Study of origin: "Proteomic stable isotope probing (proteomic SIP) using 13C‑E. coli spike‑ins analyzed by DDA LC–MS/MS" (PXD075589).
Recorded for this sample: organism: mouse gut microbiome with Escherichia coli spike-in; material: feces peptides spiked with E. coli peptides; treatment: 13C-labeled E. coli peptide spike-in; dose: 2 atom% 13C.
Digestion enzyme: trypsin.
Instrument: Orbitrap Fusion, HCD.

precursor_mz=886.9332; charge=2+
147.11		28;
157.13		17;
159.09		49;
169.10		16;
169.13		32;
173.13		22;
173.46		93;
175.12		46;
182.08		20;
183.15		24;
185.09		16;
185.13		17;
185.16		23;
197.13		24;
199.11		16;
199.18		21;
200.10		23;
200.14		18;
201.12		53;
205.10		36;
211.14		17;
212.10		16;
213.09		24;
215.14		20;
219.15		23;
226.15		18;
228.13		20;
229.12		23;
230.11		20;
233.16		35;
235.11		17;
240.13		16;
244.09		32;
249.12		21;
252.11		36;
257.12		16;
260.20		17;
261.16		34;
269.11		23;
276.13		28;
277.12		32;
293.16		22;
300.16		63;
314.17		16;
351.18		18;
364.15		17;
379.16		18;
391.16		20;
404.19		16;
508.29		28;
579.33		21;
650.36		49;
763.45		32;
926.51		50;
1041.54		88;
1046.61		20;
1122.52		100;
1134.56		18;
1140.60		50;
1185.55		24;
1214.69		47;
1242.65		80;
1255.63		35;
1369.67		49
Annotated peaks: y1 (175.12), y4 (508.29), y5 (579.33), y6 (650.36), y7 (763.45), y8 (926.51), y9 (1041.54), y10 (1140.60), y11 (1255.63), y12 (1369.67), b2 (205.10), b3 (276.13), b4 (404.19), AAS-H2O internal (212.10), AAS internal (230.11), GAQ internal (257.12)
Top hit: FGAQNDVDYIAASFVR
Est. probability: 99%
Alternatives: -
Mods: none
Chemical formula: C80H117N21O25
Error: -0.6 ppm
Matched intensity: 30%
Bond coverage: 12 of 15
Measured neutral mass: 1771.852 Da
Order not fixed by the main ion series: F1-G2, S13-V15